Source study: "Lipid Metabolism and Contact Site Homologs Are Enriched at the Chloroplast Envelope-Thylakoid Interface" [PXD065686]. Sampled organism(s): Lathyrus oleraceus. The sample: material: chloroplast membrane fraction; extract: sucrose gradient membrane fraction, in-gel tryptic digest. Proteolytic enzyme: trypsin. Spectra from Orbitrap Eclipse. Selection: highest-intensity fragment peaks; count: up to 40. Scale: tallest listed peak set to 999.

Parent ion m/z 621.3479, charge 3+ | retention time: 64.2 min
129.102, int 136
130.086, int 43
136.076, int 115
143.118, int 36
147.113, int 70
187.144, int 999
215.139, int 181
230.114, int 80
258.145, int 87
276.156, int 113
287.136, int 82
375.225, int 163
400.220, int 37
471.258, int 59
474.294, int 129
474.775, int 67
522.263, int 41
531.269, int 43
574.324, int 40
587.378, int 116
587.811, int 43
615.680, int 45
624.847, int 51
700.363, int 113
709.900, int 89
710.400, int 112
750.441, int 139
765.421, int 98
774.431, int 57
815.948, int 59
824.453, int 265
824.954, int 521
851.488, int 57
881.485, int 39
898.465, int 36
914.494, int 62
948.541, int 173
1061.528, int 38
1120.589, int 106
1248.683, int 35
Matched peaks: y1 +K = 147.113 | y2 +E = 276.156 | y3 +V = 375.225 | y4 +V = 474.294 | y5 +L = 587.378 | y6 +Y = 750.441 | y7 +T = 851.488 | y8 +P = 948.541 | y8 2+ = 474.775 | y10 +GD = 1120.589 | y11 +K = 1248.683 | y11 2+ = 624.847 | y13 2+ +GL = 709.900 | y15 2+ +TQ = 824.453 | b2 +TL = 215.139 | b9 = 914.494 | y1-H2O = 129.102 | y1-NH3 = 130.086 | y2-H2O = 258.145 | y14-NH3 2+ = 765.421 | a2 = 187.144 | TQ internal = 230.114 | TQG internal = 287.136 | LTQG internal = 400.220 | PTYLV internal = 574.324 | imm. Y = 136.076 | y13 2+ isotope = 710.400 | y15 2+ isotope = 824.954
Peptide matches:
- TLTQGLKGDPTYLVVEK (confidence 0.99)
Modified residues: none | Calculated monoisotopic mass: 1861.0197 Da | Error: +1.2 ppm | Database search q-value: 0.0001